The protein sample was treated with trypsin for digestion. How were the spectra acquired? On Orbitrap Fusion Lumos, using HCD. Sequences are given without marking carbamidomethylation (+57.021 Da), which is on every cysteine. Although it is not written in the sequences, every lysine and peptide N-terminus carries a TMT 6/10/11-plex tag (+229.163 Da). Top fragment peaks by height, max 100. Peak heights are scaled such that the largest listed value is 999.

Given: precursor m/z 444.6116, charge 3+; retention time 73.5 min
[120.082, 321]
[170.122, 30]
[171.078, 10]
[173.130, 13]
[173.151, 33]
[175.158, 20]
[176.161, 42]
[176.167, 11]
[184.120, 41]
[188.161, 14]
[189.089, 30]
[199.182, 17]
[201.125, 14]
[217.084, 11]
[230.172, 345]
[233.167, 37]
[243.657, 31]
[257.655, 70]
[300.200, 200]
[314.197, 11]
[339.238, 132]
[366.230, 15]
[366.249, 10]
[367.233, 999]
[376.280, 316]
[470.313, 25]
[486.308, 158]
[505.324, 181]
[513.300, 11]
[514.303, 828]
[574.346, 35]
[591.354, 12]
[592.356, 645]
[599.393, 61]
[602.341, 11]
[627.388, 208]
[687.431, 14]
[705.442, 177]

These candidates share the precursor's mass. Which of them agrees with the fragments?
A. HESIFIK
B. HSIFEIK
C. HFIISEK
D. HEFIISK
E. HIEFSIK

The peptide is HFIISEK (C). Counting the matched b and y ions gives 3 for A, 3 for B, 10 for C, 3 for D and 3 for E.

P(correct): 99%
Peak annotations:
ion	m/z
imm F	120.082
int. IS-CO	173.130
b1++	184.120
int. SE-CO	189.089
int. IS	201.125
int. SE	217.084
intact tag	230.172
b2++	257.655
b3++	314.197
a1	339.238
b1	367.233
y1	376.280
a2	486.308
y2	505.324
b2	514.303
y3-H2O	574.346
y3	592.356
a3	599.393
b3	627.388
y4-H2O	687.431
y4	705.442